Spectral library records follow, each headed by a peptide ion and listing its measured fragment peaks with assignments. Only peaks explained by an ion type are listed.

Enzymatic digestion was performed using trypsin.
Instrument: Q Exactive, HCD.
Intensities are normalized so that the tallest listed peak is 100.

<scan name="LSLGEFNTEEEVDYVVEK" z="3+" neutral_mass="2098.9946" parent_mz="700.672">
<mass>752.382 375.223 378.165 147.113 276.155 851.450 637.355 258.145 474.292 1109.536 201.123 980.493 477.234 173.128 371.229 183.113 500.270 343.233 629.328</mass>
<height>100 90 69 63 60 58 57 54 48 45 40 37 29 29 28 24 16 14 14</height>
<assignment>"y6" "y3" "internal VDY" "y1" "y2" "y7" "y5" "y2-H2O" "y4" "y9" "b2" "y8" "internal VDYV" "a2" "b4" "b2-H2O" "b5" "a4" "b6-H2O"</assignment>
</scan>
Estimated probability: 99%

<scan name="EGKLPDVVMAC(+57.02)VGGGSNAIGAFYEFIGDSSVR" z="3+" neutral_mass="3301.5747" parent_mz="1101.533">
<mass>1447.684 312.155 620.299 1172.557 448.251 1319.626 880.452 1009.494 733.383 1560.768 428.250 1390.663 425.239 410.239 838.468 411.222 2004.945 820.455 315.165 563.279 1632.809 739.396 721.388 363.115 1040.544 862.907 297.155 1631.807 1429.672 969.506 2003.945</mass>
<height>100 50 50 47 46 38 34 32 24 23 20 19 16 13 10 9 9 9 8 8 7 7 7 6 6 6 6 6 6 6 6</height>
<assignment>"y13" "b6-NH3++" "y6" "y10" "y4" "y11" "y8" "y9" "y7" "y14" "b4" "y12" "internal LPDV" "b4-H2O" "b8" "b4-NH3" "y20 13C" "b8-H2O" "b3" "y5" "y15 13C" "b7" "b7-H2O" "internal MAC(+57.02)" "b10" "b18-H2O++" "b3-H2O" "y15" "y13-H2O" "b9" "y20"</assignment>
</scan>
Estimated probability: 99%

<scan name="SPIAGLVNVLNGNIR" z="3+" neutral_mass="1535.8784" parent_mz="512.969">
<mass>573.310 686.394 539.319 459.267 752.429 175.119 556.284 638.386 426.234 511.325 214.118 186.124 669.368 735.402 851.497 369.212 521.308 228.134 899.504 298.176 785.460 157.097 242.150 271.176 185.092 452.286 551.355 734.418 288.203 172.071 286.114 200.139 339.202 402.245 282.182 280.165 408.223 327.203</mass>
<height>100 47 30 22 21 20 17 16 12 11 9 9 8 8 8 7 7 6 6 6 5 5 5 5 5 5 5 5 4 4 4 2 2 2 2 2 2 2</height>
<assignment>"y5" "y6" "b6" "y4" "b8" "y1" "y5-NH3" "b7" "b5" "a6" "internal VN" "internal VN-CO" "y6-NH3" "b8-NH3" "b9" "b4" "b6-H2O" "internal LN" "y8" "b3" "y7" "a2" "internal IAG" "y2-NH3" "b2" "internal PIAGL" "internal PIAGLV" "b8-H2O" "y2" "internal NG" "internal NGN" "internal LN-CO" "internal PIAG" "y3" "internal PIA" "b3-H2O" "b5-H2O" "internal LVN"</assignment>
</scan>
Estimated probability: 99%

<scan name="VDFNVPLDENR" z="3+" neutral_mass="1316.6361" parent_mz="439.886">
<mass>120.081 533.231 743.367 646.314 262.118 418.204 289.161 175.119 476.214 183.149 372.187 215.102 235.107 263.102 377.145 575.281 187.108 186.123 362.170 272.135 326.170 158.092 234.124 102.055 197.128 211.144 245.077 214.118 448.218 547.287</mass>
<height>100 73 63 44 39 38 34 29 28 27 23 23 19 18 18 13 12 12 11 10 9 7 7 7 6 6 6 6 6 5</height>
<assignment>"F immonium" "y4" "y6" "y5" "internal FN" "y3" "y2" "y1" "b4" "internal PL-CO" "y6++" "b2" "internal DF-CO" "internal DF" "internal DFN" "b5" "a2" "internal NV-CO" "b3" "y2-NH3" "internal PLD" "y1-NH3" "internal FN-CO" "E immonium" "internal VP" "internal PL" "internal DE" "internal NV" "a4" "a5"</assignment>
</scan>
Estimated probability: 99%

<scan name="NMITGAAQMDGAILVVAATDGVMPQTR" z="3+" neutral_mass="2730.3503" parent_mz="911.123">
<mass>501.278 788.409 632.318 359.174 246.090 1004.482 1075.519 1146.558 903.435 218.095 1161.501 1245.625 1274.586 484.251 460.222 588.281 226.118 731.387 1344.693 1387.671 659.318 215.139 213.160 276.166 242.150 642.290 571.253 230.113 1457.777 1057.510 345.140 1144.475 327.165 1257.567 200.103</mass>
<height>100 59 44 40 38 33 31 29 28 25 23 22 19 17 12 10 10 8 8 8 7 7 6 6 6 5 5 5 5 5 5 5 5 5 5</height>
<assignment>"y4" "y7" "y5" "b3" "b2" "y9" "y10" "y11" "y8" "a2" "b12" "y12" "b13" "y4-NH3" "b4" "b6" "internal PQ" "y6" "y13" "b14" "b7" "internal IT" "internal LV" "y2" "internal GAI" "b7-NH3" "b6-NH3" "internal QT" "y14" "y10-H2O" "internal ATDG" "b12-NH3" "internal PQT" "b13-NH3" "internal AQ"</assignment>
</scan>
Estimated probability: 99%